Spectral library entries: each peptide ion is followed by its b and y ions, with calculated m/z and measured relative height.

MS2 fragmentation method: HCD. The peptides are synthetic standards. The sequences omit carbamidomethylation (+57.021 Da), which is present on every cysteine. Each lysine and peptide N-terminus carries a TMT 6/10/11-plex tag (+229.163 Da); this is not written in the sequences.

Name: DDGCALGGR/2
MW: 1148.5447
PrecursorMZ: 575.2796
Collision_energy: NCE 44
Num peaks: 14
175.119 100 y1
232.140 7 y2
289.162 9 y3
345.197 72 b1
402.246 8 y4
460.224 28 b2
473.283 7 y5
517.246 11 b3
677.276 44 b4
690.335 60 y7
748.313 30 b5
805.362 40 y8
861.397 5 b6
975.440 9 b8

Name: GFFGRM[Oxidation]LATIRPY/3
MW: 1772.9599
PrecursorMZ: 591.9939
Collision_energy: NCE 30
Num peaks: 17
182.081 4 y1
279.134 100 y2
287.192 7 b1
397.729 82 b5(2+)
434.260 14 b2
435.235 9 y3
471.247 11 b6(2+)
527.789 4 b7(2+)
563.307 16 b8(2+)
581.328 25 b3
613.831 25 b9(2+)
649.367 46 y5
670.373 15 b10(2+)
720.404 49 y6
748.424 6 b11(2+)
833.488 22 y7
980.523 8 y8

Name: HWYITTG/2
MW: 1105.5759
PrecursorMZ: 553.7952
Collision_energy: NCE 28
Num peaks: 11
177.087 36 y2
278.135 26 y3
367.229 18 b1
391.219 3 y4
415.232 59 b4(2+)
465.755 32 b5(2+)
516.279 10 b6(2+)
553.308 100 b2
716.372 84 b3
829.456 72 b4
930.503 19 b5

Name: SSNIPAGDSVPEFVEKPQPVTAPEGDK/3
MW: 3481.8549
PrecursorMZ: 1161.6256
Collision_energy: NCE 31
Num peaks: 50
317.202 7 b1
376.276 49 y1
404.234 5 b2
491.303 2 y2
518.277 35 b3
548.324 16 y3
571.816 5 y9(2+)
631.361 98 b4
677.367 1 y4
684.372 5 y11(2+)
728.414 2 b5
774.419 53 y5
799.451 8 b6
845.457 16 y6
856.473 4 b7
863.001 35 y12(2+)
927.522 11 y13(2+)
946.504 24 y7
971.500 35 b8
977.057 6 y14(2+)
1045.573 5 y8
1050.591 12 y15(2+)
1058.570 100 b16(2+)
1107.096 3 b17(2+)
1142.625 45 y9
1157.600 45 b10
1163.638 52 y17(2+)
1171.126 35 b18(2+)
1213.173 3 y18(2+)
1254.653 2 b11
1256.689 28 y19(2+)
1269.186 13 b20(2+)
1270.684 3 y10
1314.202 2 y20(2+)
1319.710 10 b21(2+)
1342.713 5 y21(2+)
1355.229 15 b22(2+)
1367.737 62 y11
1378.231 2 y22(2+)
1383.695 5 b12
1426.758 54 y23(2+)
1468.276 5 b24(2+)
1483.300 2 y24(2+)
1530.764 3 b13
1554.301 13 b26(2+)
1583.837 2 y26(2+)
1629.832 4 b14
1724.995 2 y12
1758.875 5 b15
1854.037 2 y13

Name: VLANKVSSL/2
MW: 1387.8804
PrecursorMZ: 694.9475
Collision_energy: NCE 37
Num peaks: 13
329.239 100 b1
442.323 54 b2
492.834 71 b5(2+)
513.360 33 b3
542.368 71 b6(2+)
585.884 54 b7(2+)
627.403 19 b4
629.400 36 b8(2+)
762.492 16 y5
876.535 26 y6
947.572 44 y7
984.661 2 b5
1060.656 69 y8

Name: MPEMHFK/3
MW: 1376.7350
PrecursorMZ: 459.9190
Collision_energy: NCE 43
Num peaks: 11
330.705 15 y3(2+)
361.211 100 b1
376.276 63 y1
428.206 1 b5(2+)
458.263 8 b2
509.273 2 y6(2+)
523.344 85 y2
587.306 83 b3
660.403 9 y3
718.347 17 b4
791.444 1 y4

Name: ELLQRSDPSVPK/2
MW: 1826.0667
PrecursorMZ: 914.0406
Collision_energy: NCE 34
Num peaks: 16
359.213 6 b1
376.276 6 y1
472.297 6 b2
473.328 100 y2
536.303 12 b7(2+)
572.397 4 y3
585.381 4 b3
628.346 4 b9(2+)
677.880 4 b10(2+)
678.396 2 y10(2+)
734.938 10 y11(2+)
756.482 69 y5
869.541 4 b5
1071.600 69 b7
1354.753 8 b10
1355.784 4 y10

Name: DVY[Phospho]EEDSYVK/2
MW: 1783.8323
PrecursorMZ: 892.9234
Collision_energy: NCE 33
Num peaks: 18
345.197 73 b1
376.276 100 y1
444.266 30 b2
475.344 31 y2
638.407 13 y3
687.295 14 b3
725.440 66 y4
816.338 16 b4
840.466 15 y5
945.380 11 b5
969.509 9 y6
1060.407 37 b6
1098.552 6 y7
1147.439 4 b7
1310.503 5 b8
1341.581 6 y8
1409.571 9 b9
1440.650 6 y9

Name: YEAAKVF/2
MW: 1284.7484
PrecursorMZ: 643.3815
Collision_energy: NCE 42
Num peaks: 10
393.234 49 b1
511.308 44 b5(2+)
522.276 100 b2
560.842 12 b6(2+)
593.313 70 b3
622.413 30 y3
664.350 67 b4
693.450 23 y4
764.487 30 y5
893.529 23 y6

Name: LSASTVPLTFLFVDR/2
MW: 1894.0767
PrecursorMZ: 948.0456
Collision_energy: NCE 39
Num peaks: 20
175.119 100 y1
290.146 7 y2
343.254 53 b1
389.214 8 y3
430.286 37 b2
501.323 25 b3
536.283 12 y4
588.355 32 b4
649.367 7 y5
689.403 72 b5
788.472 85 b6
796.435 8 y6
897.483 5 y7
998.608 9 b8
1107.620 60 y9
1206.688 11 y10
1307.736 9 y11
1394.768 15 y12
1465.805 13 y13
1552.837 31 y14

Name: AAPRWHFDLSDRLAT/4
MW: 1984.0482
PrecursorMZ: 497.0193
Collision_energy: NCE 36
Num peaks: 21
120.066 12 y1
301.207 5 b1
313.203 8 b4(2+)
316.850 8 b6(3+)
365.873 3 b7(3+)
372.244 6 b2
404.215 82 b8(3+)
406.242 3 b5(2+)
460.288 8 y4
474.772 100 b6(2+)
548.306 5 b7(2+)
561.297 23 b12(3+)
575.315 11 y5
598.992 5 b13(3+)
605.820 63 b8(2+)
622.671 7 b14(3+)
662.347 49 y6
763.391 4 b11(2+)
775.431 20 y7
811.478 2 b5
890.458 16 y8